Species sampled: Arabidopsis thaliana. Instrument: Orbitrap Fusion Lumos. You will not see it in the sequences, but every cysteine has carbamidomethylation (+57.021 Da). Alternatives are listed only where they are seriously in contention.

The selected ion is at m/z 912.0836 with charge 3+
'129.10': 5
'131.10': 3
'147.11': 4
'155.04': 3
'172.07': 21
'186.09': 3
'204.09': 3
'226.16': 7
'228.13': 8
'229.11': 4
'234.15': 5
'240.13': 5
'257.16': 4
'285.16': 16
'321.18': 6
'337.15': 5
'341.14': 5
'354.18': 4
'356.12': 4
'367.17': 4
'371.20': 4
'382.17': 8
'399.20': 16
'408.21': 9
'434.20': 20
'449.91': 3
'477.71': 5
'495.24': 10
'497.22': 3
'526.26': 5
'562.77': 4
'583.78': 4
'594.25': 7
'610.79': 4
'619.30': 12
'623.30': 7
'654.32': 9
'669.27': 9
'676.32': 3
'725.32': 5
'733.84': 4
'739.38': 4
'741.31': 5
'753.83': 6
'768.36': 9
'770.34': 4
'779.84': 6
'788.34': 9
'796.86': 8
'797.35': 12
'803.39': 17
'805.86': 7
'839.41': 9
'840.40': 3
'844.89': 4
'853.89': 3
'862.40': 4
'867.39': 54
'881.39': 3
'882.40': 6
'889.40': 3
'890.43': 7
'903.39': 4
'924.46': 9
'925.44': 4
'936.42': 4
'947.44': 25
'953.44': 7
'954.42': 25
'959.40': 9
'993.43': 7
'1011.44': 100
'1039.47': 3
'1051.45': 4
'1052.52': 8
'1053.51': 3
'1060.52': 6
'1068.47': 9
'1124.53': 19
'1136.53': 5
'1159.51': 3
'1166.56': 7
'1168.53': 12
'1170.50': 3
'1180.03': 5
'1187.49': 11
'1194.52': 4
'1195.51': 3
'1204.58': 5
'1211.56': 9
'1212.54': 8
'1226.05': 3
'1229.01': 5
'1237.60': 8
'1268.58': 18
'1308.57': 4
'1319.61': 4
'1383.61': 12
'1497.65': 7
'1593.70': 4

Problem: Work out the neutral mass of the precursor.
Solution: By the relation M = (m/z − 1.00728) × 3, M is 2733.229 Da.

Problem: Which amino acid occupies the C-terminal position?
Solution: Residue: lysine (K).

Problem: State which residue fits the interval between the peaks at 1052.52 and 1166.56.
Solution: Between the peaks lies a gap of 114.04, matching asparagine (N), for which the residue mass is 114.04.

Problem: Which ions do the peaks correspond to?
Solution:
y(1): 147.11
y(2): 234.15
y(3): 321.18
y(4): 408.21
y(5): 495.24
y(6): 623.30
y(7): 770.34
y(8): 867.39
y(8)^2: 434.20
y(9): 954.42
y(9)^2: 477.71
y(10): 1011.44
y(11): 1124.53
y(11)^2: 562.77
y(12): 1211.56
y(13): 1268.58
y(14): 1383.61
y(15): 1497.65
y(23)^2: 1168.53
b(2): 172.07
b(3): 285.16
b(4): 399.20
b(7): 739.38
b(9): 924.46
b(10): 1052.52
b(11): 1166.56
b(11)^2: 583.78
b(12): 1237.60
b(12)^2: 619.30
b(13)^2: 676.32
b(14)^2: 733.84
b(16)^2: 805.86
b(17)^2: 862.40
y(1)-H2O: 129.10
y(8)-CH4SO: 803.39
y(9)-CH4SO: 890.43
y(9)-H2O: 936.42
y(10)-CH4SO: 947.44
y(10)-H2O: 993.43
y(10)-H2O^2: 497.22
y(11)-CH4SO: 1060.52
y(12)-NH3: 1194.52
y(13)-CH4SO: 1204.58
y(14)-CH4SO: 1319.61
y(23)-CH4SO^2: 1136.53
b(2)-NH3: 155.04
b(4)-NH3: 382.17
b(12)-NH3^2: 610.79
b(14)-NH3^2: 725.32
b(15)-NH3^2: 753.83
b(16)-NH3: 1593.70
b(16)-H2O^2: 796.86
b(16)-NH3^2: 797.35
b(17)-NH3^2: 853.89
b(18)-NH3^2: 882.40
a(3): 257.16
a(4): 371.20
int(GQ): 186.09
int(PK): 226.16
int(NL): 228.13
int(PKDGQ): 526.26
int(PKDGQQ): 654.32
b(9) iso1: 925.44
b(10) iso1: 1053.51
y(12) iso1: 1212.54

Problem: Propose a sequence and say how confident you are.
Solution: GNLNPKDGQQNANDGSIGSPM(ox)QSSSSK
Confidence in the match: secure, 99%